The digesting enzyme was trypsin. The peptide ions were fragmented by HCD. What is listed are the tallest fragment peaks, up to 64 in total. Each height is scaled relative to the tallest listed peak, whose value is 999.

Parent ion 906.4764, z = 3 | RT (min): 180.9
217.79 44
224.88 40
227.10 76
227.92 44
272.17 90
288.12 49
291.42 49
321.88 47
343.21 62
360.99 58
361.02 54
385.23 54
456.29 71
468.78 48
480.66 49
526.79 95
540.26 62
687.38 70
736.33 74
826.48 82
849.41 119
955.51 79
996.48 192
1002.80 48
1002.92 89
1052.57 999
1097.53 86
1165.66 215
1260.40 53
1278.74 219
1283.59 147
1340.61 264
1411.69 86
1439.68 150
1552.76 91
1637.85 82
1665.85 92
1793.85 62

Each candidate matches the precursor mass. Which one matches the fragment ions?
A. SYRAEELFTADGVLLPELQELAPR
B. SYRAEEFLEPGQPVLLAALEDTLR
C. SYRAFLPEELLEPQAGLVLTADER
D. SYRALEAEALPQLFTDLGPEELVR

A, peptide SYRAEELFTADGVLLPELQELAPR.

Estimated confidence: 0.99
Matched peaks: y2 272.17, y3 343.21, y4 456.29, y7 826.48, y8 955.51, y9 1052.57, y9^2 526.79, y10 1165.66, y11 1278.74, b6 736.33, b7 849.41, b8 996.48, b9 1097.53, b11 1283.59, b12 1340.61, b13 1439.68, b14 1552.76, b15 1665.85, b9-18^2 540.26, a13 1411.69, a15 1637.85, internal PE 227.10, internal TAD 288.12